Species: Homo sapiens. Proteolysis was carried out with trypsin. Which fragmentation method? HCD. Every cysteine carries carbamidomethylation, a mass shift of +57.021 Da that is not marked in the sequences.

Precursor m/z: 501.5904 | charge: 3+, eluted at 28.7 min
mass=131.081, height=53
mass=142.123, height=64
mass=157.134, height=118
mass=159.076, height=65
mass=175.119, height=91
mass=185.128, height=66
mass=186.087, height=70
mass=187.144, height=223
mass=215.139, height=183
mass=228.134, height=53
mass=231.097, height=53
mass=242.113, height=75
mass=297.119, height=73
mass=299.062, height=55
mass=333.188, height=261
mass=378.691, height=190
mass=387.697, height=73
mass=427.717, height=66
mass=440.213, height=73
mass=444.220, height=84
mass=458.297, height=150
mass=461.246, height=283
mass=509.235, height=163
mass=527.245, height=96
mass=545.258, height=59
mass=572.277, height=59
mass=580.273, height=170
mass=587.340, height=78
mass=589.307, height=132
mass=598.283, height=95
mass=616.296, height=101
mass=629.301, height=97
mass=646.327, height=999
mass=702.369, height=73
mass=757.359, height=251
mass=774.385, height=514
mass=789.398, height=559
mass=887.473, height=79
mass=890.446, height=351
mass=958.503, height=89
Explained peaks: a2 = 131.081, int AI-CO = 157.134, b2 = 159.076, y1 = 175.119, int AI = 185.128, int QG = 186.087, int GVA = 228.134, int TE = 231.097, b3-H2O = 242.113, y3 = 333.188, y7-H2O^2 = 378.691, y7^2 = 387.697, y4-NH3 = 444.220, y4 = 461.246, b6-H2O = 527.245, b6 = 545.258, y5-NH3 = 572.277, y5 = 589.307, b7-H2O = 598.283, b7 = 616.296, y6-NH3 = 629.301, y6 = 646.327, y7-NH3 = 757.359, y7 = 774.385, y8 = 887.473, y9 = 958.503
Call: ASTEGVAIQGQQGTR [very high]
Modified residues: none | Error: +0.6 ppm | Share of listed intensity explained: 64% | Backbone bonds with an ion: 9 of 14 | Protein: Nuclear pore complex protein Nup205 (NUP205, Q92621) | Neutral mass: 1501.749 Da